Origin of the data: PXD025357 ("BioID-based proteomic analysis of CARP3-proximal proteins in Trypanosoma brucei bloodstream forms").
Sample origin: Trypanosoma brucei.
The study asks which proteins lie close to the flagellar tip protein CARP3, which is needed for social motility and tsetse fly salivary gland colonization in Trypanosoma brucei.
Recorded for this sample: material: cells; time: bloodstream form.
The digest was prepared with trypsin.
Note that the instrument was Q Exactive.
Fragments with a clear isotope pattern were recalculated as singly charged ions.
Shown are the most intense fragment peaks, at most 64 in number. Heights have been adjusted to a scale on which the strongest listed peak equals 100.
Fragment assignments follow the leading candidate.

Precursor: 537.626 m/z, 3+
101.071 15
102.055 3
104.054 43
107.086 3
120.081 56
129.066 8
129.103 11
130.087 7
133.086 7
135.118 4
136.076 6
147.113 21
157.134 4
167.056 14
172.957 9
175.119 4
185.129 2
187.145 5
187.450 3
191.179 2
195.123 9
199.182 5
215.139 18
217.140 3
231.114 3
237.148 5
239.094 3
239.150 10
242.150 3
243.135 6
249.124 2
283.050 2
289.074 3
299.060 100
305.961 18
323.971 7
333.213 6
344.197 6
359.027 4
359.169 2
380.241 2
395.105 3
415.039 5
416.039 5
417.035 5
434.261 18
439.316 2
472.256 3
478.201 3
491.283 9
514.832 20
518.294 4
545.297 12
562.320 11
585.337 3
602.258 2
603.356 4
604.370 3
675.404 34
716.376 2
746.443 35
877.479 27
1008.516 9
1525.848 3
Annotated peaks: 147.113 -> y1, 333.213 -> y3, 434.261 -> y4, 562.320 -> y5, 675.404 -> y6, 746.443 -> y7, 877.479 -> y8, 1008.516 -> y9, 129.066 -> b2, 603.356 -> b6, 129.103 -> y1-H2O, 130.087 -> y1-NH3, 545.297 -> y5-NH3, 359.169 -> b4-H2O, 472.256 -> b5-H2O, 585.337 -> b6-H2O, 716.376 -> b7-H2O, 101.071 -> a2, 157.134 -> AI-CO internal, 185.129 -> AI internal, 187.145 -> TL-CO internal, 215.139 -> TL internal, 231.114 -> FT-H2O internal, 242.150 -> IQ internal, 249.124 -> FT internal, 104.054 -> Imm-M, 120.081 -> Imm-F
Rank 1: GAFTLLMMAIQTSVK, probability 0.99
Mods: none
Intensity explained: 54%
Measured neutral mass: 1609.856 Da
Residues the ladder does not order: G1-A2, F3-L6, S13-V14